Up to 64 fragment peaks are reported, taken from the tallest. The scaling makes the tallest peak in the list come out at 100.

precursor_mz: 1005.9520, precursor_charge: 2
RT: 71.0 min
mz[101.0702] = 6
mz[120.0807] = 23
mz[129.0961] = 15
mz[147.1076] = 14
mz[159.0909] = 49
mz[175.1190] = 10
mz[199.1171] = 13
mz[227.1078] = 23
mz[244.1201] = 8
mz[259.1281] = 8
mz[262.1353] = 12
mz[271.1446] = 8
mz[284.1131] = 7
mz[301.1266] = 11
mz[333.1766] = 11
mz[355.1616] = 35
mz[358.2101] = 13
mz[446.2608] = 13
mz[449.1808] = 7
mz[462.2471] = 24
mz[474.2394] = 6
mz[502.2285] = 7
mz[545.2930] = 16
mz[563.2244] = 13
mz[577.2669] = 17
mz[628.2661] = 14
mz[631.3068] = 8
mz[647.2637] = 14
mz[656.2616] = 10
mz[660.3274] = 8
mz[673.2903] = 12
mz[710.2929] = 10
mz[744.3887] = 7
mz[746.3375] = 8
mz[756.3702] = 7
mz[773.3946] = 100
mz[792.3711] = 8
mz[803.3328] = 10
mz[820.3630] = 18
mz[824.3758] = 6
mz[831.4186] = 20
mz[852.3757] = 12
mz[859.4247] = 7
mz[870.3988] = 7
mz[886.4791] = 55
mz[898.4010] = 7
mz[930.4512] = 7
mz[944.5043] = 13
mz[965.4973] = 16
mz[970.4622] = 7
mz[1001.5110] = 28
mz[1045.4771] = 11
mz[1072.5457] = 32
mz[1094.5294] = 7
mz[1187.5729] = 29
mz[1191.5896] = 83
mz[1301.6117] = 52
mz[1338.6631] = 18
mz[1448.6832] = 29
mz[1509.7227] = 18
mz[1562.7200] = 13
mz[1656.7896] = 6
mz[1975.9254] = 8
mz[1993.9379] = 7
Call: FDWNFNDADLPVDTWR
ID confidence: near certain
Modified residues: none; Intensity explained: 46%; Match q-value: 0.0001; Precursor neutral mass: 2009.889 Da; Order taken from the database: F1-W3, P11-V12, T14-W15
Labelled peaks: y1 = 175.12, y3 = 462.25, y4 = 577.27, y6 = 773.39, y7 = 886.48, y8 = 1001.51, y9 = 1072.55, y10 = 1187.57, y11 = 1301.61, y12 = 1448.68, y13 = 1562.72, b3 = 449.18, b4 = 563.22, b5 = 710.29, y6-NH3 = 756.37, internal-VDTW = 502.23, imm. F = 120.08, imm. W = 159.09

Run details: Cleavage enzyme: trypsin.